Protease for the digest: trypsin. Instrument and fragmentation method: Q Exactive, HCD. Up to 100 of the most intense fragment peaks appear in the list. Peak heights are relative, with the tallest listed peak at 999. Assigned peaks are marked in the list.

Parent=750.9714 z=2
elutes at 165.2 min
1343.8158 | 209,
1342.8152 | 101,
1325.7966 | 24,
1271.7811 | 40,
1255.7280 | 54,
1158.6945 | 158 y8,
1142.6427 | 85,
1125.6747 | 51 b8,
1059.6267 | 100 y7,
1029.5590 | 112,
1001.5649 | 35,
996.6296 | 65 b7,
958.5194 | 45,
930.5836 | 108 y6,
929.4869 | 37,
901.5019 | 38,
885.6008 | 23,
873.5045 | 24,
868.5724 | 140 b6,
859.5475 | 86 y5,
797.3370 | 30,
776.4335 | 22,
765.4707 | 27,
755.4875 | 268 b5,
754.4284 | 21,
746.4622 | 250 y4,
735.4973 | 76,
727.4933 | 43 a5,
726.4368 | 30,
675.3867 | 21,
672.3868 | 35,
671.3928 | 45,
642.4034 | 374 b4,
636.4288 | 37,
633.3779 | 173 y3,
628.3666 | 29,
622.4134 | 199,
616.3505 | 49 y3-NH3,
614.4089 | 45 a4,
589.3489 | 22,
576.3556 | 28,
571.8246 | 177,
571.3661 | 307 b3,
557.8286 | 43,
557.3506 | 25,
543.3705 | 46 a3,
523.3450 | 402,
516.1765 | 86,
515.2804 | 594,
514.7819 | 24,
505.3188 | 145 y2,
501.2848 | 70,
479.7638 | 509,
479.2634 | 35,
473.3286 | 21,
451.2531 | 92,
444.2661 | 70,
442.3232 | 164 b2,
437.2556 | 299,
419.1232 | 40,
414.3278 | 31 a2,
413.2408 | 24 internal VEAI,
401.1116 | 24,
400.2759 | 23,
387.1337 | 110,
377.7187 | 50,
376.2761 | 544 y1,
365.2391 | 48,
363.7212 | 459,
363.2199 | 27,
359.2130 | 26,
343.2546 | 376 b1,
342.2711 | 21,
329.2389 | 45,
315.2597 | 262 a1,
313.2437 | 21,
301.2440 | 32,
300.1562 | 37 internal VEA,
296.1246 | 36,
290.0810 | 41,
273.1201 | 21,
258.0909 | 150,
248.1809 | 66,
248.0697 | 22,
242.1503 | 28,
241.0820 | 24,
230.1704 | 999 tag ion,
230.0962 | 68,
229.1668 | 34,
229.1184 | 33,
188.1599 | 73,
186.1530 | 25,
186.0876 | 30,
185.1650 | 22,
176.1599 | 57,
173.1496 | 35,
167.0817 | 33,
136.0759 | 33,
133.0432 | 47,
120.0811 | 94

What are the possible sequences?
(+229.16)-IVEAILQEK(+229.16) (prob. 99%)

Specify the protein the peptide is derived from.
Epidermal retinol dehydrogenase 2 (SDR16C5, Q8N3Y7), residues 254 to 262.